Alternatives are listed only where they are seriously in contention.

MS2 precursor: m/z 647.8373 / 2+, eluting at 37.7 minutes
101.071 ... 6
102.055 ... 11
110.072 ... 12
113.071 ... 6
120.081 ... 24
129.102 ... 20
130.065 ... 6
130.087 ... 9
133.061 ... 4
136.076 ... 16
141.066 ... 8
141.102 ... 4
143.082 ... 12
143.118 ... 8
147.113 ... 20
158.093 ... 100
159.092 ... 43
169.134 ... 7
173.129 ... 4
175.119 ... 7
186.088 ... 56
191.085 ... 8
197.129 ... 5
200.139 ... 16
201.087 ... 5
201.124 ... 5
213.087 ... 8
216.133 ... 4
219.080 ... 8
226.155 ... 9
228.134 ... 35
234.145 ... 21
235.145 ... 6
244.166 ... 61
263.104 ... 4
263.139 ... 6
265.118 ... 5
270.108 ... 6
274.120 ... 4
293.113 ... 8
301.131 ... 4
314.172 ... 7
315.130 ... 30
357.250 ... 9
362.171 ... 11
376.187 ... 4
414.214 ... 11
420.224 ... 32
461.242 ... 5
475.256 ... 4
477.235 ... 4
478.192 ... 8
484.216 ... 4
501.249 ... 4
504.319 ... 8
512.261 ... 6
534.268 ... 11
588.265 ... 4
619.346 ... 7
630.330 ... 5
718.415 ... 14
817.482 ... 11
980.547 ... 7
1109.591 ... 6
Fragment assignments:
147.11: y1 +K
244.17: y2 +P
357.25: y3 +L
504.32: y4 +F
619.35: y5 +D
718.42: y6 +V
817.48: y7 +V
980.55: y8 +Y
1109.59: y9 +E
186.09: b2 +[Carbamidomethyl]-GA
315.13: b3 +E
478.19: b4 +Y
129.10: y1-H2O
130.09: y1-NH3
226.16: y2-H2O
158.09: a2
201.09: int AE
235.15: int YV-CO
263.10: int DF
263.14: int YV
265.12: int EY-CO
293.11: int EY
314.17: int VVD
362.17: int VDF
376.19: int DFL
461.24: int VVDF
475.26: int VDFL
477.24: int YVVD
102.06: imm. E
120.08: imm. F
136.08: imm. Y
Candidate: [Carbamidomethyl]-GAEYVVDFLPK 0.70

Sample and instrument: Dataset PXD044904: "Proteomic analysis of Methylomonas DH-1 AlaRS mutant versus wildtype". The sample material stems from Methylomonas sp. The study asks why a single-point mutation (L219M) in alanyl-tRNA synthetase raises lactate tolerance in the methanotroph Methylomonas sp. DH-1. Whole-cell proteomes of strains carrying wild-type AlaRS or AlaRS L219M were compared under normal growth and lactate stress. Sample details: strain: DH-1; material: cells; medium: nitrate mineral salts medium with 20% methane. Protease: trypsin. MS/MS on Q Exactive Plus, fragmentation by HCD.